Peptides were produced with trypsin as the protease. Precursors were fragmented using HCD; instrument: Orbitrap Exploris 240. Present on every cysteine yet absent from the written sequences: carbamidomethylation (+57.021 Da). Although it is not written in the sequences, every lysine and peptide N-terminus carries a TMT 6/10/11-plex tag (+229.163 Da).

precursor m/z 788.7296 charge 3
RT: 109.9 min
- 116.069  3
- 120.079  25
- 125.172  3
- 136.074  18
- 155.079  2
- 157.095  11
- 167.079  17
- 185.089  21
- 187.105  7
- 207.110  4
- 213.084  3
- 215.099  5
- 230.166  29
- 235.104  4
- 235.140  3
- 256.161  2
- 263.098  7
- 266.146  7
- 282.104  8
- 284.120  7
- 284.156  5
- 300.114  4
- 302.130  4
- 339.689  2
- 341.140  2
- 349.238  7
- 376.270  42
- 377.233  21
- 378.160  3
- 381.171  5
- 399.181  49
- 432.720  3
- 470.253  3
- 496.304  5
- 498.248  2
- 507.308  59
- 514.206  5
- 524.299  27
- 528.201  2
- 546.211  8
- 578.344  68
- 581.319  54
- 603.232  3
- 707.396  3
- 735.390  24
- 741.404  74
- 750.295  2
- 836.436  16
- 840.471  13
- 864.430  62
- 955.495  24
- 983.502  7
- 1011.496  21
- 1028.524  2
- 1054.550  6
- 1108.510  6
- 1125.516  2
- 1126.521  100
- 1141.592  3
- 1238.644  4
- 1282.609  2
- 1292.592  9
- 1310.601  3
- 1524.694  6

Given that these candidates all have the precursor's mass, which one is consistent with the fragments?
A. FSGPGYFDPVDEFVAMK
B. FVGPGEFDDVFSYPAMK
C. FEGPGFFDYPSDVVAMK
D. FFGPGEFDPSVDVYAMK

Chosen: D (FFGPGEFDPSVDVYAMK).

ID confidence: 99%
Identified fragments: 376.270: y1, 507.308: y2, 578.344: y3, 741.404: y4, 840.471: y5, 955.495: y6, 1141.592: y8, 1238.644: y9, 377.233: b1, 524.299: b2, 581.319: b3, 735.390: b5, 864.430: b6, 1011.496: b7, 1126.521: b8, 1310.601: b10, 1524.694: b12, 1108.510: b8-H2O, 1292.592: b10-H2O, 349.238: a1, 496.304: a2, 707.396: a5, 836.436: a6, 983.502: a7, 1282.609: a10, 155.079: int GP, 157.095: int PS-CO, 167.079: int PS-H2O, 185.089: int PS, 187.105: int SV, 207.110: int YA-CO, 213.084: int DP, 215.099: int VD, 235.104: int YA, 263.098: int FD, 266.146: int PSV-H2O, 282.104: int DPS-H2O, 284.120: int PGE, 284.156: int PSV, 300.114: int DPS, 302.130: int SVD, 341.140: int GPGE, 378.160: int DVY, 399.181: int DPSV, 498.248: int PSVDV, 546.211: int PGEFD, 120.079: imm(F), 136.074: imm(Y), 230.166: intact tag